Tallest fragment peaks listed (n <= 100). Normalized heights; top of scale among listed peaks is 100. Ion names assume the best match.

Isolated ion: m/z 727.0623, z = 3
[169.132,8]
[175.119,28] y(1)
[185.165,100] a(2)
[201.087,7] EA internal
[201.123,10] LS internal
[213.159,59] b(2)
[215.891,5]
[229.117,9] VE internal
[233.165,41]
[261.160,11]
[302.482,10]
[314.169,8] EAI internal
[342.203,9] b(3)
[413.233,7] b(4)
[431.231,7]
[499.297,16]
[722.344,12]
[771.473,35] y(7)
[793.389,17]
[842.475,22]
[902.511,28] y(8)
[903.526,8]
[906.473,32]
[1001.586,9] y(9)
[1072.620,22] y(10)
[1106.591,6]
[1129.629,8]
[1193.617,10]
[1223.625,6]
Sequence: IVEAILSDEHAVMPVSTVLR
Est. probability: 90%
Formula: C96H163N25O30S; Error: -3.1 ppm; Explained intensity: 60%; Backbone bonds with an ion: 8 of 19; Neutral mass: 2178.165 Da; Order taken from the database: I1-V2, I5-H10, P14-L19

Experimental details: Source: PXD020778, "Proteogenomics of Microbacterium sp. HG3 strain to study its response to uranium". The sample material stems from Microbacterium sp. Conditions of this sample: strain: HG3. Digestion of the proteins employed trypsin. The experiment used Q Exactive HF as its mass spectrometer.